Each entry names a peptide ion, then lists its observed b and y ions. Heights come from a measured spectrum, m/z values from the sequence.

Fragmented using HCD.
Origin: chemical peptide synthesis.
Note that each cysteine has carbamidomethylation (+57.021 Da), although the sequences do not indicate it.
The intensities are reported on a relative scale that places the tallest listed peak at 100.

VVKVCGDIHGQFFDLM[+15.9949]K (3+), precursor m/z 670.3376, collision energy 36
-----
    147.113 | 100 y_1
    199.144 | 52 b_2
    294.148 | 100 y_2
    327.239 | 29 b_3
    407.232 | 66 y_3
    426.307 | 54 b_4
    522.259 | 26 y_4
    569.771 | 39 y_9^2+
    597.308 | 12 b_11^2+
    626.313 | 8 y_10^2+
    669.328 | 30 y_5
    758.387 | 25 b_7
    792.353 | 38 y_13^2+
    801.890 | 26 b_14^2+
    816.396 | 27 y_6
    841.887 | 14 y_14^2+
    1001.476 | 56 y_8
    1138.535 | 29 y_9
-----

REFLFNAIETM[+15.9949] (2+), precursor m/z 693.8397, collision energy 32
-----
    166.053 | 95 y_1
    267.101 | 100 y_2
    286.151 | 3 b_2
    347.190 | 2 b_5^2+
    396.144 | 8 y_3
    404.211 | 6 b_6^2+
    433.219 | 5 b_3
    439.730 | 14 b_7^2+
    509.228 | 3 y_4
    546.303 | 17 b_4
    580.265 | 1 y_5
    693.372 | 19 b_5
    807.415 | 33 b_6
    878.452 | 72 b_7
    991.536 | 55 b_8
    1120.579 | 59 b_9
    1221.626 | 7 b_10
-----

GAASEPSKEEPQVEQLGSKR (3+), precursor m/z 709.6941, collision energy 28
-----
    175.119 | 5 y_1
    200.103 | 2 b_3
    287.135 | 16 b_4
    344.709 | 2 y_6^2+
    409.230 | 3 y_7^2+
    416.178 | 22 b_5
    447.267 | 13 y_4
    458.764 | 4 y_8^2+
    513.230 | 2 b_6
    542.251 | 3 b_11^2+
    560.352 | 9 y_5
    571.320 | 23 y_10^2+
    606.281 | 10 b_12^2+
    635.841 | 2 y_11^2+
    655.815 | 4 b_13^2+
    688.410 | 10 y_6
    720.336 | 4 b_14^2+
    764.410 | 2 y_13^2+
    784.365 | 3 b_15^2+
    807.926 | 3 y_14^2+
    817.453 | 21 y_7
    840.907 | 3 b_16^2+
    856.452 | 100 y_15^2+
    916.521 | 9 y_8
    920.974 | 12 y_16^2+
    986.443 | 15 b_10
    1141.632 | 7 y_10
    1211.554 | 3 b_12
    1310.622 | 2 b_13
-----

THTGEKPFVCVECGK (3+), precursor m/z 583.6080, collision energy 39
-----
    147.113 | 100 y_1
    204.134 | 50 y_2
    239.114 | 98 b_2
    340.162 | 15 b_3
    364.165 | 68 y_3
    493.208 | 34 y_4
    526.226 | 8 b_5
    592.276 | 23 y_5
    612.299 | 7 y_10^2+
    693.330 | 8 b_12^2+
    752.307 | 41 y_6
    851.375 | 23 y_7
    998.443 | 11 y_8
    1095.496 | 28 y_9
-----

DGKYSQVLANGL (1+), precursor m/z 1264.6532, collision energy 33
-----
    301.151 | 28 b_3
    303.166 | 6 y_3
    464.214 | 47 b_4
    487.287 | 7 y_5
    551.246 | 29 b_5
    679.305 | 48 b_6
    778.373 | 100 b_7
    891.457 | 55 b_8
    962.494 | 39 b_9
    1076.537 | 16 b_10
    1133.559 | 11 b_11
    1149.626 | 9 y_11
-----

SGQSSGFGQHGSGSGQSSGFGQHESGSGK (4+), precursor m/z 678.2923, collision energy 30
-----
    145.061 | 83 b_2
    147.113 | 22 y_1
    204.134 | 21 y_2
    273.119 | 50 b_3
    291.166 | 9 y_3
    351.164 | 29 y_7^2+
    360.151 | 25 b_4
    435.220 | 32 y_5
    443.704 | 28 y_9^2+
    517.239 | 23 y_10^2+
    545.749 | 24 y_11^2+
    564.262 | 46 y_6
    589.265 | 26 y_12^2+
    625.605 | 9 y_20^3+
    632.781 | 48 y_13^2+
    668.291 | 33 y_21^3+
    687.299 | 27 y_22^3+
    701.321 | 49 y_7
    725.321 | 20 y_15^2+
    736.321 | 100 y_23^3+
    755.329 | 57 y_24^3+
    759.316 | 16 b_24^3+
    784.339 | 80 y_25^3+
    797.348 | 28 y_17^2+
    813.350 | 68 y_26^3+
    829.380 | 17 y_8
    840.864 | 32 y_18^2+
    869.375 | 43 y_19^2+
    886.401 | 52 y_9
    1033.470 | 21 y_10
    1090.491 | 29 y_11
    1177.523 | 15 y_12
    1264.555 | 19 y_13
-----